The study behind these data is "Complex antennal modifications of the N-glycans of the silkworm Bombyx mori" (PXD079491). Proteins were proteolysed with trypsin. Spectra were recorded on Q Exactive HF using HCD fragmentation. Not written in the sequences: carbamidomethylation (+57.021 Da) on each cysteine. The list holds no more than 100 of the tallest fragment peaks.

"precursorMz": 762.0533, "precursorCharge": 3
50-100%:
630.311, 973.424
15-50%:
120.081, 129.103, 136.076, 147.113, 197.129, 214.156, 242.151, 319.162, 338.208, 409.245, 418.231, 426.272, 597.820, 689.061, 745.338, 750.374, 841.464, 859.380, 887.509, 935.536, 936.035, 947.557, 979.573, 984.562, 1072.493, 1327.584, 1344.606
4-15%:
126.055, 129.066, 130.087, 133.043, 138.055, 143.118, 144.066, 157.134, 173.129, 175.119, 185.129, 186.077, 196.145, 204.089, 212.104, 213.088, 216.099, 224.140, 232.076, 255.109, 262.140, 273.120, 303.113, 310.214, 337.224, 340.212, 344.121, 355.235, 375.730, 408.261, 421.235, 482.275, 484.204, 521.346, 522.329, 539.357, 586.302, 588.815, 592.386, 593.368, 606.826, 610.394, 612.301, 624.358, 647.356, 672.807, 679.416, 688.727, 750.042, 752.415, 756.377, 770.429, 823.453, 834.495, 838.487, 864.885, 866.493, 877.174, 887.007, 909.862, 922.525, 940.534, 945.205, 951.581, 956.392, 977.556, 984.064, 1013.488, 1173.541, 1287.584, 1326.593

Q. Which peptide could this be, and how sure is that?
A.
  QIIALACAVGNTVNNDPDVGDK (almost certain, 99%)

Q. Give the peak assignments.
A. y1-H2O = 129.103, y1-NH3 = 130.087, imm(C(cam)) = 133.043, y1 = 147.113, int(IA-CO) = 157.134, int(IA) = 185.129, int(DP) = 213.088, a2 = 214.156, int(NT) = 216.099, b2-H2O = 224.140, int(AC) = 232.076, b2 = 242.151, int(GNT-H2O) = 255.109, y2 = 262.140, int(GNT) = 273.120, int(ACA) = 303.113, y3 = 319.162, b3-H2O = 337.224, b3-NH3 = 338.208, int(NND) = 344.121, b3 = 355.235, b4-H2O = 408.261, b4-NH3 = 409.245, y4 = 418.231, b4 = 426.272, int(PDVGD) = 484.204, b5-H2O = 521.346, b5-NH3 = 522.329, b5 = 539.357, b6-H2O = 592.386, b6-NH3 = 593.368, b6 = 610.394, y6-H2O = 612.301, y6 = 630.311, y13²⁺ = 672.807, y7 = 745.338, b7-H2O = 752.415, parent-NH3³⁺ = 756.377, b7 = 770.429, b8-H2O = 823.453, b8 = 841.464, y8 = 859.380, y17-NH3²⁺ = 864.885, b9-H2O = 922.525, b9 = 940.534, y9-NH3 = 956.392, y9 = 973.424, y20-NH3²⁺ = 1013.488, y10 = 1072.493, y11 = 1173.541, y12 = 1287.584, y13-H2O = 1326.593, y13-NH3 = 1327.584, y13 = 1344.606

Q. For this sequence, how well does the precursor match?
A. m/z calculated: 762.0461. Resulting error: +9.4 ppm.

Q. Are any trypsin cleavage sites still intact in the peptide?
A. Missed cleavages: none.